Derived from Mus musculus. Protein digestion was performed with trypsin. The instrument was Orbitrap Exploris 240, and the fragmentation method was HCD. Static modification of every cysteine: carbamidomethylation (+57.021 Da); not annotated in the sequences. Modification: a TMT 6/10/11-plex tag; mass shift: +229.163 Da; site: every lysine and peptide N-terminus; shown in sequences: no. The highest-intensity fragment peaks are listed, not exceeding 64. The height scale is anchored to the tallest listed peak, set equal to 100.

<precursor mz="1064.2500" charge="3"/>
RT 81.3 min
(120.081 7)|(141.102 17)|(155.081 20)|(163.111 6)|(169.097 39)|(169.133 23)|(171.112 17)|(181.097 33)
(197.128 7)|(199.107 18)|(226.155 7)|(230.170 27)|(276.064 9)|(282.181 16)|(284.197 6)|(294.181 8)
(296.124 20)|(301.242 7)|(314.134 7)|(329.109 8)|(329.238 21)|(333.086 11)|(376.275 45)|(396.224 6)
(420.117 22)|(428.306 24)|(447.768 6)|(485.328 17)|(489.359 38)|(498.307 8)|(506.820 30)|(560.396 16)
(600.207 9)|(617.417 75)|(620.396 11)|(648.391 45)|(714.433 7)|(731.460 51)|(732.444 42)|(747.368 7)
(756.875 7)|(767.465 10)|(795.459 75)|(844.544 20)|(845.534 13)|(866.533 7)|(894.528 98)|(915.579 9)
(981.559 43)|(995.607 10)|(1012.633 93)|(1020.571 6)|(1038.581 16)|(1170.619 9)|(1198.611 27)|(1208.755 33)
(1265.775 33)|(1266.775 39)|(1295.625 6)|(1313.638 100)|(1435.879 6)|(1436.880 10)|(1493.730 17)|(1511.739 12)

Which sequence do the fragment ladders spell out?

The neutral mass of the precursor (m/z 1064.2500, 3+) is 3189.728 Da.

y ladder from the C-terminus, baseline water + proton = 19.018:
y1 376.275: +357.257 = K(+229.16)
y2 489.359: +113.084 = L/I
y3 560.396: +71.037 = A
y4 617.417: +57.021 = G
y5 731.460: +114.043 = N
y6 844.544: +113.084 = L/I
y7 915.579: +71.035 = A
y8 1012.633: +97.054 = P
y10 1208.755: +196.122 = a mass that would fit P + V
y11 1265.775: +57.020 = G
y13 1435.879: +170.104 = a mass that would fit A + V, or G + L/I
What remains between the final y ion and the whole peptide (MH+)? 1754.86 = a gap that this step does not resolve

b ladder, read from the N-terminal end, beginning with a proton (1.007):
b1 329.238: +328.231 = V with the terminal +229.16
b2 428.306: +99.068 = V
b3 485.328: +57.022 = G
b4 648.391: +163.063 = Y
b5 795.459: +147.068 = F
b6 894.528: +99.069 = V
b7 981.559: +87.031 = S
b8 1038.581: +57.022 = G
b9 1198.611: +160.030 = C(+57.02)
b10 1313.638: +115.027 = D
b12 1511.739: +198.101 = a mass that would fit P + T

Across the two ladders, b 1511.739 to the complement of y 1435.879: 244.12 = a mass that would fit F + P, or L/I + M

Partial sequence: VVGYFVSGCD[198.101 Da][244.12 Da][170.104 Da]G[196.122 Da]PALNGALK. L = Leu or Ile.

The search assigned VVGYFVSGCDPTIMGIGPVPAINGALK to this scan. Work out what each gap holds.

198.101 Da is PT, whose residues add up to 198.100.
244.12 Da is IM, whose residues add up to 244.125.
170.104 Da is GI, whose residues add up to 170.106.
196.122 Da is PV, whose residues add up to 196.121.
Calculated mass 3189.734 Da; observed 3189.728 Da.

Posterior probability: 0.99
Fragment matches: Imm-F 120.081, internal PA-CO 141.102, internal GP 155.081, internal PA 169.097, internal PV-CO 169.133, internal GI 171.112, internal PT-H2O 181.097, internal PV 197.128, internal PT 199.107, whole tag 230.170, internal CD 276.064, internal PAI 282.181, internal PVP 294.181, internal DPT-H2O 296.124, a1 301.242, internal DPT 314.134, b1 329.238, internal GCD 333.086, y1 376.275, internal PAIN 396.224, internal SGCD 420.117, b2 428.306, b3 485.328, y2 489.359, y8-NH3^2 498.307, y8^2 506.820, y3 560.396, y4 617.417, a4 620.396, b4 648.391, y5-NH3 714.433, y5 731.460, a5 767.465, b5 795.459, y6 844.544, a6 866.533, b6 894.528, y7 915.579, b7 981.559, y8-NH3 995.607, y8 1012.633, b8-H2O 1020.571, b8 1038.581, a9 1170.619, b9 1198.611, y10 1208.755, y11 1265.775, y11 13C 1266.775, b10-H2O 1295.625, b10 1313.638, y13 1435.879, y13 13C 1436.880, b12-H2O 1493.730, b12 1511.739